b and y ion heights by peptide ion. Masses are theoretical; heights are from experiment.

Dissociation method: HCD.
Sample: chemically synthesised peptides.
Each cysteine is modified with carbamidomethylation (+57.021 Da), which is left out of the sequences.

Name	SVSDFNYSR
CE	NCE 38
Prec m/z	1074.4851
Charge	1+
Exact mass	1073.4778
| m/z | intensità | assegnazione |
| --- | --- | --- |
| 175.119 | 48 | y1 |
| 187.108 | 47 | b2 |
| 262.151 | 10 | y2 |
| 274.140 | 8 | b3 |
| 389.167 | 28 | b4 |
| 425.214 | 5 | y3 |
| 536.235 | 5 | b5 |
| 539.257 | 10 | y4 |
| 686.326 | 100 | y5 |
$$$$

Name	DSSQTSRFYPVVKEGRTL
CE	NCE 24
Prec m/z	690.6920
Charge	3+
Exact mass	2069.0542
| m/z | intensità | assegnazione |
| --- | --- | --- |
| 132.102 | 5 | y1 |
| 203.066 | 9 | b2 |
| 352.208 | 33 | y6++ |
| 381.672 | 7 | b7++ |
| 401.743 | 35 | y7++ |
| 446.272 | 33 | y4 |
| 455.207 | 12 | b8++ |
| 499.803 | 79 | y9++ |
| 536.738 | 28 | b9++ |
| 575.315 | 72 | y5 |
| 581.335 | 5 | y10++ |
| 585.265 | 53 | b10++ |
| 634.799 | 26 | b11++ |
| 684.333 | 12 | b12++ |
| 703.410 | 100 | y6 |
| 762.338 | 9 | b7 |
| 776.436 | 9 | y13++ |
| 802.478 | 63 | y7 |
| 812.902 | 14 | b14++ |
| 826.960 | 19 | y14++ |
| 890.989 | 9 | y15++ |
| 901.547 | 12 | y8 |
| 909.406 | 28 | b8 |
| 934.505 | 7 | y16++ |
| 998.599 | 37 | y9 |
| 1072.469 | 51 | b9 |
| 1268.591 | 16 | b11 |
| 1367.659 | 7 | b12 |
$$$$

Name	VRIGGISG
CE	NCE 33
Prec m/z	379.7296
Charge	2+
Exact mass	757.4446
| m/z | intensità | assegnazione |
| --- | --- | --- |
| 163.071 | 81 | y2 |
| 256.177 | 11 | b2 |
| 342.214 | 3 | b7++ |
| 369.261 | 2 | b3 |
| 426.282 | 5 | b4 |
| 483.304 | 100 | b5 |
| 596.388 | 53 | b6 |
| 659.383 | 2 | y7 |
| 683.420 | 3 | b7 |
$$$$